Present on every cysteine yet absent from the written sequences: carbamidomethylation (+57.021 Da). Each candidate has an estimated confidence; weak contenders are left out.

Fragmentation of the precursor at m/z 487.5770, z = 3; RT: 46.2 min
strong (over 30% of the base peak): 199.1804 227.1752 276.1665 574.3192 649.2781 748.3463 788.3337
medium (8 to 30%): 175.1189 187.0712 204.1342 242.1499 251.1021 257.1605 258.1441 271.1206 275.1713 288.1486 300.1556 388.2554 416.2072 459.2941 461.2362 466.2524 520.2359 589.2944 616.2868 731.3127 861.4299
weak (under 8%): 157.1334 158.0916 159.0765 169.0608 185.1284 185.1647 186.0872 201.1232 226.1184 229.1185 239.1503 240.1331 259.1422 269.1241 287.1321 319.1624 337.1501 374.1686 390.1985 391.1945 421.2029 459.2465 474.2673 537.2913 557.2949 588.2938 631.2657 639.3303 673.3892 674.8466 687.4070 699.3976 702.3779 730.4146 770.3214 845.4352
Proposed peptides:
1. MRQAEDGVDALQK (almost certain)
Modified residues: none | Formula: C59H101N19O22S | Intensity explained: 33% | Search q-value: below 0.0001 | Source protein: Cell division protein FtsZ (ftsZ, Q5LU54) | Location: 147-159 | Organism: Ruegeria pomeroyi | Measured neutral mass: 1459.709 Da | Residues the ladder does not order: M1-R2, A4-E5, Q12-K13
Ion assignments: {"y5": 574.3192, "b7": 788.3337, "y2-NH3": 258.1441, "b6": 731.3127, "y2": 275.1713, "b5": 616.2868, "b3": 416.2072, "b2-NH3": 271.1206, "y2-H2O": 257.1605, "b2": 288.1486, "y3": 388.2554, "y4": 459.2941, "internal-DAL": 300.1556, "y7": 730.4146, "a5": 588.2938, "y8": 845.4352, "y5-NH3": 557.2949, "b7-H2O": 770.3214, "y6": 673.3892}
Probably co-isolated: ILVEEDTR (2+), giving y1 175.1189, b2 227.1752, y2 276.1665, y3 391.1945, y4 520.2359, y5 649.2781, y6 748.3463, y7 861.4299

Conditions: The study's record names Alteromonas macleodii and Ruegeria pomeroyi DSS-3. Conditions of this sample: strain: DSS-3; material: cells; medium: glucose + acetate. The enzyme used for digestion was trypsin. Instrument = Orbitrap Fusion.